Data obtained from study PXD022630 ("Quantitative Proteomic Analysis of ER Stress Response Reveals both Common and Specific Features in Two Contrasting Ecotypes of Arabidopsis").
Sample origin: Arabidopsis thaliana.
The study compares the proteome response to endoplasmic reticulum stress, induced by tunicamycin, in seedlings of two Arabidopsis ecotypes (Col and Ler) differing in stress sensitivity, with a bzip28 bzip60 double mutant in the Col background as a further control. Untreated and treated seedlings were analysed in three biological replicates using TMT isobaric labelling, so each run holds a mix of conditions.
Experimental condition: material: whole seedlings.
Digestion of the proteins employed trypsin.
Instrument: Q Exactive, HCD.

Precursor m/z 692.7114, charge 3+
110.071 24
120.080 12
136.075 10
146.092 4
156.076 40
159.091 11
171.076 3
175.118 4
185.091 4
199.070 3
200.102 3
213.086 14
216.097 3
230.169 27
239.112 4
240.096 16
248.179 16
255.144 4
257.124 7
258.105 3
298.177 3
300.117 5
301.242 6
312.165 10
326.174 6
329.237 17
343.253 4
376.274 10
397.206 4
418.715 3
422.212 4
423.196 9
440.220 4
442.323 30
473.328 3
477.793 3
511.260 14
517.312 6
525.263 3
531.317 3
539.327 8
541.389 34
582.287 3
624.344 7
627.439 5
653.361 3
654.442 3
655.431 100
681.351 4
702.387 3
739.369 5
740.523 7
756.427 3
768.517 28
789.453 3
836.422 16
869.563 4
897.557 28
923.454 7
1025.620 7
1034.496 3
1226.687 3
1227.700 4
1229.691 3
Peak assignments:
156.08	y1 +H
255.14	y2 +V
312.17	y3 +G
440.22	y4 +Q
511.26	y5 +A
624.34	y6 +I
739.37	y7 +D
836.42	y8 +P
418.72	y8++
923.45	y9 +S
329.24	b1 +[+229.1629]-V
442.32	b2 +L
541.39	b3 +V
655.43	b4 +N
768.52	b5 +I
897.56	b6 +E
1025.62	b7 +Q
422.21	y4-H2O
423.20	y4-NH3
301.24	a1
627.44	a4
740.52	a5
869.56	a6
185.09	int. SP
200.10	int. AQ
213.09	int. PD
216.10	int. QS
240.10	int. EQ-H2O
257.12	int. QQ
258.11	int. EQ
300.12	int. SPD
326.17	int. PDI
397.21	int. PDIA
525.26	int. PDIAQ
582.29	int. PDIAQG
110.07	imm. H
230.17	cleaved tag
Putative peptide: [+229.1629]-VLVNIEQQSPDIAQGVH
Confidence: 99%
Molecular formula: C88[13C]4H151N24[15N]O29; Theoretical neutral mass: 2075.1214 Da; Error: -4.3 ppm; Intensity explained: 79%; Bonds covered: 16 of 16; Precursor neutral mass: 2075.112 Da; Order not fixed by the main ion series: none